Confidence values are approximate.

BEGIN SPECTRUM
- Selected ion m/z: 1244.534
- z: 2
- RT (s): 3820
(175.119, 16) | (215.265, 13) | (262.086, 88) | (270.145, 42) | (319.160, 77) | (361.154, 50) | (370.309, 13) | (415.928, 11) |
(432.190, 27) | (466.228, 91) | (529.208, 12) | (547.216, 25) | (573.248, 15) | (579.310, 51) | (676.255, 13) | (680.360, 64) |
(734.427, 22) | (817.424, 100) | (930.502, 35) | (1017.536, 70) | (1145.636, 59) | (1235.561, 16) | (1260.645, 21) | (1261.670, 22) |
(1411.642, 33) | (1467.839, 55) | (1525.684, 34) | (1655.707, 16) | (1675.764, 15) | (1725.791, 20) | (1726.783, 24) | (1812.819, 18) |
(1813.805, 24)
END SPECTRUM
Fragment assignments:
- y3, 319.160
- y4, 466.228
- y5, 579.310
- y6, 680.360
- y7, 817.424
- y8, 930.502
- y9, 1017.536
- y10, 1145.636
- y11, 1260.645
- y12, 1411.642
- y13, 1525.684
- y15, 1725.791
- y16, 1812.819
- b2, 262.086
- b3, 361.154
- b4, 432.190
- b5, 547.216
- b6, 676.255
- b5-H2O, 529.208
- y15 M+1, 1726.783
Best match: TC(+57.02)VADESAENC(+47.98)DKSLHTLFGDK - fairly confident, 90%
Modified residues: carbamidomethylation on C2 and trioxidation on C11; Monoisotopic mass: 2487.0530 Da; Explained intensity: 77%; Backbone bonds with an ion: 17 of 21; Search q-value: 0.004; Precursor neutral mass: 2487.053 Da; Order taken from the database: T1-C2, A8-E9, G20-K22

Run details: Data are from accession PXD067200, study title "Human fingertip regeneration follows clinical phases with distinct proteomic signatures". Material from Homo sapiens was analysed. Human fingertip amputations were treated with a silicone finger cap with a reservoir from which wound fluid was collected at regular intervals during regeneration. Wound fluid proteomes were profiled by gel-based LC-MS/MS to characterize four clinically defined regeneration phases (coagulation, hypergranulation, proliferation, epithelialization). Each wound fluid sample was separated on a gel and cut into several regions that were measured separately. Digestion enzyme: trypsin. Spectra were acquired on Q Exactive HF.